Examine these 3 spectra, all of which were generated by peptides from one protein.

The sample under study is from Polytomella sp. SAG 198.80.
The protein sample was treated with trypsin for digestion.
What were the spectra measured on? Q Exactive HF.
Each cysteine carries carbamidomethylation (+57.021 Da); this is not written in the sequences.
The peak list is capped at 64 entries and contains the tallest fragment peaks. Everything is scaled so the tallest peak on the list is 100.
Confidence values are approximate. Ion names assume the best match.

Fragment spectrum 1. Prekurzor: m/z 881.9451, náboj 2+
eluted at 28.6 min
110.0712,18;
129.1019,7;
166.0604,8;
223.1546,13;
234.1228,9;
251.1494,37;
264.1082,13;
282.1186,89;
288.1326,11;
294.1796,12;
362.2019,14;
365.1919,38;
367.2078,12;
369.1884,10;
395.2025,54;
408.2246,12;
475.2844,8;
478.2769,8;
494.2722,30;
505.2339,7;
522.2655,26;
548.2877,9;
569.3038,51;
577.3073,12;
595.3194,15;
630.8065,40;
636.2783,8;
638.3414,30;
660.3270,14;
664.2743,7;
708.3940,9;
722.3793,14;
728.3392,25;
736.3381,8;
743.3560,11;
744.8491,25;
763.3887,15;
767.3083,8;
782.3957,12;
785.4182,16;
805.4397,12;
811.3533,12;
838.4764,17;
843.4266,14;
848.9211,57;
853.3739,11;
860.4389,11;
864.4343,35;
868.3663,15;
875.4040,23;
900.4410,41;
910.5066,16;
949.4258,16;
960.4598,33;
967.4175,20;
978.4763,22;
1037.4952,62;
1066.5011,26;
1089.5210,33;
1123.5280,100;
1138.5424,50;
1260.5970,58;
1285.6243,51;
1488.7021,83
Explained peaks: 362.20 -> y3, 475.28 -> y4, 638.34 -> y5, 785.42 -> y6, 900.44 -> y7, 1037.50 -> y8, 1138.54 -> y9, 1285.62 -> y10, 251.15 -> b2, 365.19 -> b3, 478.28 -> b4, 978.48 -> b8, 1488.70 -> b12, 129.10 -> y1-H2O, 960.46 -> b8-H2O, 223.15 -> a2, 110.07 -> imm(H)
Assignment: IHNLFTHDFYLSQK (0.99)
Likely co-fragmented peptide: SGHIVTWVCDPMHGNTETVNNFK, charge 3, m/z 881.74; its peaks: 282.12 -> b3, 294.18 -> y2, 395.20 -> b4, 408.22 -> y3, 494.27 -> b5, 522.27 -> y4, 595.32 -> b6, 722.38 -> y6, 1123.53 -> y10, 1260.60 -> y11

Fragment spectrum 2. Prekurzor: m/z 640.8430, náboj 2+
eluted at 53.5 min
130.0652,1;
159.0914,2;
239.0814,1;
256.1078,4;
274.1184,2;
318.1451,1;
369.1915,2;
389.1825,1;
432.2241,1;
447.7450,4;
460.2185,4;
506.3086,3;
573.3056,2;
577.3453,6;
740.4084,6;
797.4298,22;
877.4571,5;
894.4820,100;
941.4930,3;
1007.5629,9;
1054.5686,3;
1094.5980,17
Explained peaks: 506.31 -> y4, 577.35 -> y5, 740.41 -> y6, 797.43 -> y7, 894.48 -> y8, 447.75 -> y8²⁺, 1007.56 -> y9, 1094.60 -> y10, 274.12 -> b2, 877.46 -> y8-NH3, 256.11 -> b2-H2O, 369.19 -> b3-H2O, 941.49 -> b9-H2O, 318.15 -> int(PGY), 389.18 -> int(PGYA), 460.22 -> int(PGYAA), 573.31 -> int(PGYAAI), 159.09 -> imm(W)
Assignment: WSLPGYAAIFR (0.99)

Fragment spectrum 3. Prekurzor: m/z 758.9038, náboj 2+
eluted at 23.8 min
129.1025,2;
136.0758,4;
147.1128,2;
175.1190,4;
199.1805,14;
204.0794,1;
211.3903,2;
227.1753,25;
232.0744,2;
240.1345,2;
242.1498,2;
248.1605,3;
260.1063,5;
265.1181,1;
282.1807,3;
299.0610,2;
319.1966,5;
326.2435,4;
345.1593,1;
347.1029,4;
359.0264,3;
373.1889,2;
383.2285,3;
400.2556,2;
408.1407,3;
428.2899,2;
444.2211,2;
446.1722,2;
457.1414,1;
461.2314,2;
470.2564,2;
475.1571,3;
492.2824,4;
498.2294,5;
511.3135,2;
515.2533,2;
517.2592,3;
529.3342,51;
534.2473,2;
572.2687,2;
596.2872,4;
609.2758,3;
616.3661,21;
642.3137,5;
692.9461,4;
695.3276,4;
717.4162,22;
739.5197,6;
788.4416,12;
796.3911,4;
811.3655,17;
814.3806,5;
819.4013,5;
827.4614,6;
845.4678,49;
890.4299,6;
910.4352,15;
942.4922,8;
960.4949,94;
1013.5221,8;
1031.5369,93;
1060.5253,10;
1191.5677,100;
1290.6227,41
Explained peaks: 147.11 -> y1, 248.16 -> y2, 319.20 -> y3, 529.33 -> y5, 616.37 -> y6, 717.42 -> y7, 845.47 -> y9, 960.49 -> y10, 1031.54 -> y11, 1191.57 -> y12, 596.29 -> y12²⁺, 227.18 -> b2, 326.24 -> b3, 129.10 -> y1-H2O, 827.46 -> y9-H2O, 942.49 -> y10-H2O, 1013.52 -> y11-H2O, 199.18 -> a2, 204.08 -> int(CA-CO), 232.07 -> int(CA), 260.11 -> int(VC), 282.18 -> int(PLA), 347.10 -> int(CAD), 373.19 -> int(LVC), 383.23 -> int(PLAT), 446.17 -> int(VCAD)
Assignment: ILVCADGATSPLATK (0.99)

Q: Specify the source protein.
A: FAD-binding domain-containing protein (PPAR00522_LOCUS5801, A0A7S0UUD0, Polytomella parva).

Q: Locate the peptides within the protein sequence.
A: ILVCADGATSPLATK (213-227), WSLPGYAAIFR (262-272), IHNLFTHDFYLSQK (403-416).

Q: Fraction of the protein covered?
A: Covered residues: 40/498 (8%).